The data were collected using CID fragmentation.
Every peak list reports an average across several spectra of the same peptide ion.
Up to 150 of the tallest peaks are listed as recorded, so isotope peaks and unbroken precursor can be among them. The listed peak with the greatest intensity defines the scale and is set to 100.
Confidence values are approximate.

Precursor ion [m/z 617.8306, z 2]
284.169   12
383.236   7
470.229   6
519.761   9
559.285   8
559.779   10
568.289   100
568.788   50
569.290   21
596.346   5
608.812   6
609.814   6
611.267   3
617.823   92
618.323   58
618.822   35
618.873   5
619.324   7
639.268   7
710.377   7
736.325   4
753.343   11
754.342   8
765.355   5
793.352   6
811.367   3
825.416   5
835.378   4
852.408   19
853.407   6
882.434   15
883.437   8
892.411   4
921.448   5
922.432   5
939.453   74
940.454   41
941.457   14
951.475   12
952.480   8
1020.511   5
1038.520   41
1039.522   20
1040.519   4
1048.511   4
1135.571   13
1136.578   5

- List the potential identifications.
  VPVGGDNNVVHK 0.99

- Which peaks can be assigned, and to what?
  y2 at 284.169 | y3 at 383.236 | y9++ at 470.229 | y10++ at 519.761 | y11-H2O++ at 559.285 | y11-NH3++ at 559.779 | y11++ at 568.289 | y11++ isotope at 568.788 | y11++ 2nd isotope at 569.290 | y5 at 596.346 | p-H2O++ at 608.812 | p++ at 617.823 | p++ isotope at 618.323 | p++ 2nd isotope at 618.822 | p++ 3rd isotope at 619.324 | y6 at 710.377 | b8-NH3 at 736.325 | b8 at 753.343 | b8 isotope at 754.342 | y7 at 825.416 | b9-NH3 at 835.378 | b9 at 852.408 | b9 isotope at 853.407 | y8 at 882.434 | y8 isotope at 883.437 | y9-H2O at 921.448 | y9-NH3 at 922.432 | y9 at 939.453 | y9 isotope at 940.454 | y9 2nd isotope at 941.457 | b10 at 951.475 | b10 isotope at 952.480 | y10-H2O at 1020.511 | y10 at 1038.520 | y10 isotope at 1039.522 | y10 2nd isotope at 1040.519 | y11 at 1135.571 | y11 isotope at 1136.578